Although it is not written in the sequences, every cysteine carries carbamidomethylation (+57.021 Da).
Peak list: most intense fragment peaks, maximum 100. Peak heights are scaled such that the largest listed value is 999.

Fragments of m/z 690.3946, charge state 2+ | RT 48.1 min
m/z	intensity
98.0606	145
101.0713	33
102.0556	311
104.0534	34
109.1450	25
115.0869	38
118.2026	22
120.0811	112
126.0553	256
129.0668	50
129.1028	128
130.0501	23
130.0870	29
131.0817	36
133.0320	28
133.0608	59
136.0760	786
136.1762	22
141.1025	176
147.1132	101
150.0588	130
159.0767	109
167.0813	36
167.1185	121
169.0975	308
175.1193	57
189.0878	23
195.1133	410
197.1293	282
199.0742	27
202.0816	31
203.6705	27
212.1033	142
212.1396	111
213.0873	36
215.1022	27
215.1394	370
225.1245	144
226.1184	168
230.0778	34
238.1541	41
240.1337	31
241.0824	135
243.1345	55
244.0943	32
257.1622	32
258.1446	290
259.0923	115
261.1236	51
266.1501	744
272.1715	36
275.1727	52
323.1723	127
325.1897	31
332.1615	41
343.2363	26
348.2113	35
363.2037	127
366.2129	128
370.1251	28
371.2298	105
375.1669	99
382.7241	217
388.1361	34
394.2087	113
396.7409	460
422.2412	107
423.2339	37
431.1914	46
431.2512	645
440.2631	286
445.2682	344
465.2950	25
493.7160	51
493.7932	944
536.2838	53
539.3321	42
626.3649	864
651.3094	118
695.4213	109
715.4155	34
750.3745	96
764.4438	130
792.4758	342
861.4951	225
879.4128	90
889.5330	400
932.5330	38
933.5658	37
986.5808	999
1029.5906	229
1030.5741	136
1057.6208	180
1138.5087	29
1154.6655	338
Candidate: GAPPAPPPPAAALPR
Chance of being right: 99%
Monoisotopic mass: 1378.7721 Da; Mass error: +1.8 ppm; Cleavages seen: 9 of 14; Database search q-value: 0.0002; Protein: Cyclic nucleotide-binding domain-containing protein (HCN1, A0ABI7ZHQ4); Order taken from the database: G1-A2, P9-L13
Matched peaks:
a2+: 101.0713
b2+: 129.0668
y1+: 175.1193
b3+: 226.1184
internal PAA: 240.1337
internal APP: 266.1501
y2+: 272.1715
b4+: 323.1723
y7++: 348.2113
internal PPAP: 363.2037
a5+: 366.2129
b5+: 394.2087
y8++: 396.7409
y9++: 445.2682
y10++: 493.7932
y13++: 626.3649
y7+: 695.4213
y8+: 792.4758
y9+: 889.5330
y10+: 986.5808
y11+: 1057.6208
y12+: 1154.6655

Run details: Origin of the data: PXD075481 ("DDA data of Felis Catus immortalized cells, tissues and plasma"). Sample organism: Felis catus. Recorded for this sample: material: brain tissue; health: healthy. Protein cleavage by trypsin. Mass spectrometer: Q Exactive HF. Fragmentation method: HCD.